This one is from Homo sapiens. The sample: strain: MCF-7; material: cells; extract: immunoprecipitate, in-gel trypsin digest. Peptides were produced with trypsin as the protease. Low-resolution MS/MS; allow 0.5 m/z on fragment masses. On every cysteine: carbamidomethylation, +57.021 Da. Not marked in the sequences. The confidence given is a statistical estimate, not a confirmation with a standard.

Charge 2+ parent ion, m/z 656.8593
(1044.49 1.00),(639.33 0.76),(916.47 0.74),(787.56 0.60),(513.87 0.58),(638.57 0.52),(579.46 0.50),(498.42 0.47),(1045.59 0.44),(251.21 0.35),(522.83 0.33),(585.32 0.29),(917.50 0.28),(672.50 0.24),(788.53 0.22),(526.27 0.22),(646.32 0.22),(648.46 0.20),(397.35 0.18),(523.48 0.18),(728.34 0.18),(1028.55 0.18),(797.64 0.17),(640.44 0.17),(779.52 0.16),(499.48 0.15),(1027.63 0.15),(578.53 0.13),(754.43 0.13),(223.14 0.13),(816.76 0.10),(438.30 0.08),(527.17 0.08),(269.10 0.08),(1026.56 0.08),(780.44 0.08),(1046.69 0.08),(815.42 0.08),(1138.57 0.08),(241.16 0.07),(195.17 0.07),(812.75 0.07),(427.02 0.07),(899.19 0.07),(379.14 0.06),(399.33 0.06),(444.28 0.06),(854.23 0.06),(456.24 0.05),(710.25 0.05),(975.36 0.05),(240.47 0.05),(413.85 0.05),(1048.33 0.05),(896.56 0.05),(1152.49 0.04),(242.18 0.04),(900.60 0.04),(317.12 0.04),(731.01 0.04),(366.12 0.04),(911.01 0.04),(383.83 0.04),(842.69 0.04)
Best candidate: [Acetyl]-LLQEDSSPLLR
P(correct): 80%
Fragment ions: {"a2": 241.16, "b2-18": 251.21, "b2": 269.10, "b3-18": 379.14, "b3": 397.35, "y4": 498.42, "y4+i": 499.48, "y9(2+)": 522.83, "b4": 526.27, "b4+i": 527.17, "y10(2+)": 579.46, "y5": 585.32, "y6": 672.50, "b6-18": 710.25, "b6": 728.34, "y7": 787.56, "y7+i": 788.53, "b7": 815.42, "y8": 916.47, "y8+i": 917.50, "y9-18": 1026.56, "y9-17": 1027.63, "y9": 1044.49, "y9+i": 1045.59, "b10": 1138.57}